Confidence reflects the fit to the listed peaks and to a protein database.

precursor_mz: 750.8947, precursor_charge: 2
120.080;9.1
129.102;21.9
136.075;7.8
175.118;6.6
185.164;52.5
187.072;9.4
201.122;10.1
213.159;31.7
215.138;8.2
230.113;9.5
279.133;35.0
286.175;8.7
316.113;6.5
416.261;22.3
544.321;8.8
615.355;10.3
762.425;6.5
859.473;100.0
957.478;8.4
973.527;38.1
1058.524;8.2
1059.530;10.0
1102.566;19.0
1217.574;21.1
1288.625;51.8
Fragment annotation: y1 +R at 175.118, y4 +GAL at 416.261, y5 +Q at 544.321, y6 +A at 615.355, y7 +F at 762.425, y8 +P at 859.473, y9 +N at 973.527, y10 +E at 1102.566, y11 +D at 1217.574, y12 +A at 1288.625, b2 +LV at 213.159, b9 at 957.478, a2 at 185.164, internal AD at 187.072, internal ADE at 316.113, F immonium at 120.080
Likeliest peptide: LVADENPFAQGALR
Match confidence: 0.99
Modifications: none; Elemental formula: C66H105N19O21; Explained intensity: 77%; Cleavages seen: 10 of 13; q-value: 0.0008; Protein: Gelsolin (GSN, Q3SX14); Organism: Bos taurus; Neutral mass: 1499.775 Da; Termini: one end was not made by the enzyme; Residues the ladder does not order: L1-V2, G11-L13

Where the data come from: Cleaved with trypsin. For these measurements the instrument was Q Exactive Plus.